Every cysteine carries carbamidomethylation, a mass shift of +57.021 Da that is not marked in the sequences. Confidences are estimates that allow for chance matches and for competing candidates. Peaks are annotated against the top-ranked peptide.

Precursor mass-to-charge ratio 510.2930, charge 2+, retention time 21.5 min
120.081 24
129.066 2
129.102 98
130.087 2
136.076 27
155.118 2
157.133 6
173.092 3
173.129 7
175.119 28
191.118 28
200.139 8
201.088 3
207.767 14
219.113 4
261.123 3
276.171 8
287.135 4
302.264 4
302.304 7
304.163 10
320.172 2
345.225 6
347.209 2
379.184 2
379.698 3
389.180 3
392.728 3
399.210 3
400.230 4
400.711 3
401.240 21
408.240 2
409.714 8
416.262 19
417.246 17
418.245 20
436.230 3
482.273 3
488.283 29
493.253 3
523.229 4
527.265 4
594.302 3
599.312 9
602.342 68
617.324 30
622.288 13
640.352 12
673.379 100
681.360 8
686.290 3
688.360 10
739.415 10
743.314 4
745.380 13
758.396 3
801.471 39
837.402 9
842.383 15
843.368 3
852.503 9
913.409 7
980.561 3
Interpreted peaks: y1 at 175.119; y3 at 345.225; y4 at 416.262; y5 at 602.342; y6 at 673.379; y7 at 801.471; y7^2+ at 401.240; b2 at 219.113; b3 at 347.209; b4 at 418.245; y7-17^2+ at 392.728; a2 at 191.118; internal KA at 200.139; internal FK at 276.171; imm F at 120.081
Candidates, best first:
#1 AFKAWAVAR | firm
Mods: none; Formula: C49H74N14O10; Share of listed intensity explained: 46%; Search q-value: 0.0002; Protein: Albumin (ALB, P02768); Location: 234-242; Order taken from the database: A1-F2, V7-A8

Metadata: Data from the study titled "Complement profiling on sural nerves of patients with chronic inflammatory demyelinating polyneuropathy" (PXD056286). Derived from Homo sapiens. Protein digestion was performed with trypsin. MS instrument: Q Exactive HF | fragmentation: HCD.